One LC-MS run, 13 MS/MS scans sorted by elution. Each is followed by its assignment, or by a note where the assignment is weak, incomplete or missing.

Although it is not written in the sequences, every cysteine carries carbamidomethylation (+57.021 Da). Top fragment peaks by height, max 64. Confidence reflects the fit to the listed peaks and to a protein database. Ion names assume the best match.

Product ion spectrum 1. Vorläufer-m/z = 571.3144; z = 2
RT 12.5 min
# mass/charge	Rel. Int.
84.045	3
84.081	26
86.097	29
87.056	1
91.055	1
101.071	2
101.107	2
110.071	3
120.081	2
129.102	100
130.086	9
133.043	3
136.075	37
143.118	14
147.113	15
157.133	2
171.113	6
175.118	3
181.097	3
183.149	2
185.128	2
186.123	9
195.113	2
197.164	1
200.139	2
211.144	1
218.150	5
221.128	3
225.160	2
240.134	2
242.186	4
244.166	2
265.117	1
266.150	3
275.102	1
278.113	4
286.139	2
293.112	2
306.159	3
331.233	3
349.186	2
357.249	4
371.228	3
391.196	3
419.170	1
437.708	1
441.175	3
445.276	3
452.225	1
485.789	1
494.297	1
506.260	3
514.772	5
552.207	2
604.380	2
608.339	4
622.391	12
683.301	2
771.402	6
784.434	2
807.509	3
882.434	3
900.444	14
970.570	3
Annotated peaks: nothing assigned
Likeliest peptide: no peptide assigned
Observed mass: 1140.614 Da

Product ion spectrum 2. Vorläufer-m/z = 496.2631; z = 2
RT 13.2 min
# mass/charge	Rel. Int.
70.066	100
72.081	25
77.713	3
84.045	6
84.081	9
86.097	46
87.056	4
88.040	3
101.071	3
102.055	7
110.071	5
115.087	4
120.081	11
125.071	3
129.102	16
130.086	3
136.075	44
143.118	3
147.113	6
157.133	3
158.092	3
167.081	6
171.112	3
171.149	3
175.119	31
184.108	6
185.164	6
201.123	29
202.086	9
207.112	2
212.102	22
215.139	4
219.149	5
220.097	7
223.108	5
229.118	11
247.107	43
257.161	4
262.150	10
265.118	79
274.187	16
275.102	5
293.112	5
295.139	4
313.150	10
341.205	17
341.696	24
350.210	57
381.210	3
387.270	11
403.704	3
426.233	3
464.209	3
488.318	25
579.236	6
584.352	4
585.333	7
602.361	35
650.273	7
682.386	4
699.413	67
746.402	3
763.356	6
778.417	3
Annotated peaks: 175.12 -> y1, 274.19 -> y2, 387.27 -> y3, 488.32 -> y4, 602.36 -> y5, 699.41 -> y6, 350.21 -> y6++, 293.11 -> b2, 158.09 -> y1-NH3, 257.16 -> y2-NH3, 584.35 -> y5-H2O, 585.33 -> y5-NH3, 682.39 -> y6-NH3, 341.21 -> y6-H2O++, 341.70 -> y6-NH3++, 275.10 -> b2-H2O, 102.06 -> a1, 265.12 -> a2, 184.11 -> int PN-CO, 212.10 -> int PN, 215.14 -> int TI, 295.14 -> int PNT-H2O, 313.15 -> int PNT, 426.23 -> int PNTI, 70.07 -> immonium P, 72.08 -> immonium V, 84.05 -> immonium E-H2O, 86.10 -> immonium L/I, 87.06 -> immonium N, 136.08 -> immonium Y
Likeliest peptide: EYPNTIVR
Posterior probability: 0.98
Intensity explained: 74%
Bond coverage: 6 of 7
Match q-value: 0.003
Observed mass: 990.512 Da

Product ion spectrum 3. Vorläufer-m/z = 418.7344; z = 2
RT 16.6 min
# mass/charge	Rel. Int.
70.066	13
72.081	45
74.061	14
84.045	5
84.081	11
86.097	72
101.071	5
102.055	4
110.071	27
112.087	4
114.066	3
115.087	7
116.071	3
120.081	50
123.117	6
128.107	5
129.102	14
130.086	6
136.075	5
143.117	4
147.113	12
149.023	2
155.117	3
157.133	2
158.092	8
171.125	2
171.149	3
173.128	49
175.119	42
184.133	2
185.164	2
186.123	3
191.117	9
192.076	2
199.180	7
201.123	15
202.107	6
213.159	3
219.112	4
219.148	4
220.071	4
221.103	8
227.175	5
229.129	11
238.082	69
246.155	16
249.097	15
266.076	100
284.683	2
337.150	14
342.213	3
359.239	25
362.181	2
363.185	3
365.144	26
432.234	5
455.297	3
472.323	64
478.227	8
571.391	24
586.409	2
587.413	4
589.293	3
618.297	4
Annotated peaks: nothing assigned
Likeliest peptide: no confident match
Observed mass: 835.454 Da

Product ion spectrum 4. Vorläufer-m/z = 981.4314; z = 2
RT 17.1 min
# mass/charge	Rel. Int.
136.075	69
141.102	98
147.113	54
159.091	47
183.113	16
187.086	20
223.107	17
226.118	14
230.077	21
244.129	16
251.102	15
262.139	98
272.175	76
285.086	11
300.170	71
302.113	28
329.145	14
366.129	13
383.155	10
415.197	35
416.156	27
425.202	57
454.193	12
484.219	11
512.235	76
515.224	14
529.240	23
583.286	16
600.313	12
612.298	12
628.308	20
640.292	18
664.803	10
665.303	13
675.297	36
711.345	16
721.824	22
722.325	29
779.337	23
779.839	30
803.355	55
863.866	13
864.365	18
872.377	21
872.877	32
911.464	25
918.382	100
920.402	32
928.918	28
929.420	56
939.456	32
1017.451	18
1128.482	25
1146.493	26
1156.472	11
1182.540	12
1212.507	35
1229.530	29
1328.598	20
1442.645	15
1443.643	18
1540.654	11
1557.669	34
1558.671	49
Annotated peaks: nothing assigned
Likeliest peptide: none found
Observed mass: 1960.848 Da

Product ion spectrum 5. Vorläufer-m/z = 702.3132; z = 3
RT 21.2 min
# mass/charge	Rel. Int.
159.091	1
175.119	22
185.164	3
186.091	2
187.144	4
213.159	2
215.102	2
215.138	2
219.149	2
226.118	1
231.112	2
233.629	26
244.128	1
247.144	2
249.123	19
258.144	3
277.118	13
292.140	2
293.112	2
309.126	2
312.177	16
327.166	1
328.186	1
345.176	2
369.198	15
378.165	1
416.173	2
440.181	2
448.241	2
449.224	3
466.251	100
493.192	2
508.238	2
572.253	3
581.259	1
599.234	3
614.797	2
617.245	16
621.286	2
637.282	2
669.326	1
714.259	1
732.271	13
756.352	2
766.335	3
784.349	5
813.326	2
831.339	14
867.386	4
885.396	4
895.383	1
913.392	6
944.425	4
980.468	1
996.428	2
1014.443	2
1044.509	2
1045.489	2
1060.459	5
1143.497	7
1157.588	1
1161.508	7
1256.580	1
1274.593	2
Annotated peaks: nothing assigned
Likeliest peptide: unknown
Observed mass: 2103.918 Da

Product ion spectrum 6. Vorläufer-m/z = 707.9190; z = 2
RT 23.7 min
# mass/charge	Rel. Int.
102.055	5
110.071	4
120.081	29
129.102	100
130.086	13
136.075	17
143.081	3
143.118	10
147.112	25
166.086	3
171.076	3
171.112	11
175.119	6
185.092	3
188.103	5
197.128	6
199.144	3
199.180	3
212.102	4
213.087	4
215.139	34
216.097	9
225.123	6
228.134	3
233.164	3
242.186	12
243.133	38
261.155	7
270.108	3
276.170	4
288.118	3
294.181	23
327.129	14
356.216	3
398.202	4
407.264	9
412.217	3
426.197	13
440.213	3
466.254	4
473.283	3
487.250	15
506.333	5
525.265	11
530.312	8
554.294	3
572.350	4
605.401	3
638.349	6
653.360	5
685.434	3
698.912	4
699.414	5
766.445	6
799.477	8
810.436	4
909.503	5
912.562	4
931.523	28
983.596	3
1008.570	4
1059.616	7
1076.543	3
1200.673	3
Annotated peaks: nothing assigned
Likeliest peptide: unknown
Observed mass: 1413.823 Da

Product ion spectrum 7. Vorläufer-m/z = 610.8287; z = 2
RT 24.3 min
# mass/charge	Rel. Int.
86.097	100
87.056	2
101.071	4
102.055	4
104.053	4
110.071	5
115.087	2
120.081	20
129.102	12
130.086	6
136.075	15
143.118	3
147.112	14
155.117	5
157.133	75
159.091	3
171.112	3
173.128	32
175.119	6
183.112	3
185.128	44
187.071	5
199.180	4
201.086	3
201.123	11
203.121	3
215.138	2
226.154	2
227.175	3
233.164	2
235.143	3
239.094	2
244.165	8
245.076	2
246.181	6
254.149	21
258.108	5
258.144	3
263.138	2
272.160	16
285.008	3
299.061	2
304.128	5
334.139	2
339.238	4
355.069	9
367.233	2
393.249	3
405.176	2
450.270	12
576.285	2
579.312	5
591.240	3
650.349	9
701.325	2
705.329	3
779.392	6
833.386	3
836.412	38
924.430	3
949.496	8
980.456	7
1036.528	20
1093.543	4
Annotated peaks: 147.11 -> y1, 650.35 -> y6, 779.39 -> y7, 836.41 -> y8, 949.50 -> y9, 1036.53 -> y10, 185.13 -> b2, 272.16 -> b3, 129.10 -> y1-H2O, 130.09 -> y1-NH3, 254.15 -> b3-H2O, 367.23 -> b4-H2O, 157.13 -> a2, 244.17 -> a3, 143.12 -> int LG-CO, 171.11 -> int LG, 173.13 -> int LS-CO, 183.11 -> int LS-H2O, 187.07 -> int GE, 201.12 -> int LS, 258.14 -> int SLG, 334.14 -> int EGF, 86.10 -> immonium L/I, 102.06 -> immonium E, 120.08 -> immonium F
Likeliest peptide: ALSLGEGEGFIK
Posterior probability: 0.95
Intensity explained: 75%
Bond coverage: 6 of 11
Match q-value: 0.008
Observed mass: 1219.643 Da

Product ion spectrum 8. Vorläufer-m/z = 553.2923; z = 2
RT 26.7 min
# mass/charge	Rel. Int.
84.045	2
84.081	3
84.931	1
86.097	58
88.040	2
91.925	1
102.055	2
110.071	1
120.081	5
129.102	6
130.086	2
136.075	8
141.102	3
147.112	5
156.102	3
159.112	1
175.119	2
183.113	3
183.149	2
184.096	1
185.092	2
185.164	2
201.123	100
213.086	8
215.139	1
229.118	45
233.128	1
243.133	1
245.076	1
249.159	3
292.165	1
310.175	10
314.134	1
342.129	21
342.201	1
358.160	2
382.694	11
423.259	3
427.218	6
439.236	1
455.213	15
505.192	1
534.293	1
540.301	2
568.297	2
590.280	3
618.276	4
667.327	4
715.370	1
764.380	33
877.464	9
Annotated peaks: 147.11 -> y1, 310.18 -> y2, 423.26 -> y3, 667.33 -> y5, 764.38 -> y6, 382.69 -> y6++, 877.46 -> y7, 439.24 -> y7++, 229.12 -> b2, 342.20 -> b3, 129.10 -> y1-H2O, 130.09 -> y1-NH3, 292.17 -> y2-H2O, 534.29 -> y4-H2O, 88.04 -> a1, 201.12 -> a2, 185.09 -> int PD-CO, 213.09 -> int PD, 215.14 -> int EI-CO, 243.13 -> int EI, 245.08 -> int DE, 342.13 -> int PDE, 358.16 -> int DEI, 455.21 -> int LPDE, 618.28 -> int PDEIY, 84.05 -> immonium E-H2O, 84.08 -> immonium K-NH3, 86.10 -> immonium L/I, 102.06 -> immonium E, 136.08 -> immonium Y
Likeliest peptide: DILPDEIYK
Posterior probability: 0.85
Intensity explained: 89%
Bond coverage: 6 of 8
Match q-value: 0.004
Observed mass: 1104.570 Da

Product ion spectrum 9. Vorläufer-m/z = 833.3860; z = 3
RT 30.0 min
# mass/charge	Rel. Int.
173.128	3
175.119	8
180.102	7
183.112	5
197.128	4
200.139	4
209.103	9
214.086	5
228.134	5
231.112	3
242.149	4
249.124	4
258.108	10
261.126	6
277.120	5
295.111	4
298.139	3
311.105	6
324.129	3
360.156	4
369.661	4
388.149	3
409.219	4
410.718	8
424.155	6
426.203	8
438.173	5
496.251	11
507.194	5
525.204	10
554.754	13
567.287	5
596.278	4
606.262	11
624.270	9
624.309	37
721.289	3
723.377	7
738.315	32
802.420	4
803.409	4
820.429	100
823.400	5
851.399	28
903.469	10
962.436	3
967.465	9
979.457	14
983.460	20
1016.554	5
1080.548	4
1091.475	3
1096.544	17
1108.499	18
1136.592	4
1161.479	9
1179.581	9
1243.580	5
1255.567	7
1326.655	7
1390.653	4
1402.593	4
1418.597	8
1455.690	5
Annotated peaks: nothing assigned
Likeliest peptide: none found
Observed mass: 2497.136 Da

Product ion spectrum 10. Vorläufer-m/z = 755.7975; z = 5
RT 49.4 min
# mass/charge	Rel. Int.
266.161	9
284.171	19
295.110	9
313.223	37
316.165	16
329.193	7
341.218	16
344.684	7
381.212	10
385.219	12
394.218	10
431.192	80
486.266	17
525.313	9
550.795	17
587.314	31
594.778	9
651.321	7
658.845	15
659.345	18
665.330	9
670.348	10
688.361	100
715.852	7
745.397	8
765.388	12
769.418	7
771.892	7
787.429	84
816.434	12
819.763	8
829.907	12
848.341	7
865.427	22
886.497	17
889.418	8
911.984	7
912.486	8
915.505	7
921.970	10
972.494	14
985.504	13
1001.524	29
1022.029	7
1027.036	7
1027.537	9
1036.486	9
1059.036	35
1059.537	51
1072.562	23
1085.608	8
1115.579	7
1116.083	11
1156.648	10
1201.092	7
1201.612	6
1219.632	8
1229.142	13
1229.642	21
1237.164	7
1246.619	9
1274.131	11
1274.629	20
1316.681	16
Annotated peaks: nothing assigned
Likeliest peptide: no reliable match
Observed mass: 3773.951 Da

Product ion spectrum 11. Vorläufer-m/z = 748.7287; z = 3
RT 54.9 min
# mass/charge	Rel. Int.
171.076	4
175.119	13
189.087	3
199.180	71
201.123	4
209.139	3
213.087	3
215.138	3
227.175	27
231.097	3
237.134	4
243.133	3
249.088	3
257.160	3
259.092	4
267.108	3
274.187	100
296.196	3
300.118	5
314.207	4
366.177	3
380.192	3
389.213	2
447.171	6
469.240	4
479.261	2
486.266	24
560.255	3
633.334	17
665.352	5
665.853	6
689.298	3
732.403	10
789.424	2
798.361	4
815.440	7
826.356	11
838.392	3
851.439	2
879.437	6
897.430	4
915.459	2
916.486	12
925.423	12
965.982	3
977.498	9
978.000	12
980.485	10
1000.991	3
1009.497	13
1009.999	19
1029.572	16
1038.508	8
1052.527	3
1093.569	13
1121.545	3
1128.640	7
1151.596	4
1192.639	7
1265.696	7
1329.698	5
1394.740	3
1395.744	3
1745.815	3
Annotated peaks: nothing assigned
Likeliest peptide: no peptide assigned
Observed mass: 2243.164 Da

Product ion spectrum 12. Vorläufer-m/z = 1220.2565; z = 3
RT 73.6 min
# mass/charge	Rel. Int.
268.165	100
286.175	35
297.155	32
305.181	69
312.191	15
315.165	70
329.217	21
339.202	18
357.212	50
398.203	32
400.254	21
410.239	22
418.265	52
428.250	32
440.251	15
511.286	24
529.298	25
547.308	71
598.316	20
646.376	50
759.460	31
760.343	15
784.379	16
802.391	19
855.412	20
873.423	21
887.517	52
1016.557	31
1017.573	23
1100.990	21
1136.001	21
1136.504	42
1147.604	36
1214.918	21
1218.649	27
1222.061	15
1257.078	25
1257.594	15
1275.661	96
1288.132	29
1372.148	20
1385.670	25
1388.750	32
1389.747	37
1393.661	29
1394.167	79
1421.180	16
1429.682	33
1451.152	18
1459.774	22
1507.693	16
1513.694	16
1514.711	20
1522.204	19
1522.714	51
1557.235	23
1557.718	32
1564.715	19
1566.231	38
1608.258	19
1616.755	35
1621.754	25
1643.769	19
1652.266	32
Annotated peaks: nothing assigned
Likeliest peptide: none found
Observed mass: 3657.748 Da

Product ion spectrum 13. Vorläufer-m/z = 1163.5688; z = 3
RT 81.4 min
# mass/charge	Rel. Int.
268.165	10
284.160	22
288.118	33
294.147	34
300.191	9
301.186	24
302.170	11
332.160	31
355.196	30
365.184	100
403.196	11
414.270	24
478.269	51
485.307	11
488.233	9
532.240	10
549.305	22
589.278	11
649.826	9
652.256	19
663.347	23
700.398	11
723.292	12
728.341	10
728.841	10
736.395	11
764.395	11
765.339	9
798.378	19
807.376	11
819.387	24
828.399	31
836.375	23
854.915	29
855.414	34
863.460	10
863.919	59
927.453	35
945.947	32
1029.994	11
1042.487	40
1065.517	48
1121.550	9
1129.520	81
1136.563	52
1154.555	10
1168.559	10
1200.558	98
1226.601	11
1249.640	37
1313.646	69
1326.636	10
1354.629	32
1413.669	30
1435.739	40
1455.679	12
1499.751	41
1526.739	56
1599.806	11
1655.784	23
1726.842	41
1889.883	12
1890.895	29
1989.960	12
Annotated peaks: nothing assigned
Likeliest peptide: no peptide assigned
Observed mass: 3487.685 Da

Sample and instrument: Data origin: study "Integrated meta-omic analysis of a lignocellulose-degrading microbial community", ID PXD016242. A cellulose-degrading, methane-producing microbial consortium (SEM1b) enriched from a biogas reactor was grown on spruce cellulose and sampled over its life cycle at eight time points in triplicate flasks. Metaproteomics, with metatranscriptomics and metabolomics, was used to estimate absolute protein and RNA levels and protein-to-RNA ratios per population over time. Protease: trypsin. Instrument and fragmentation method: Q Exactive, HCD.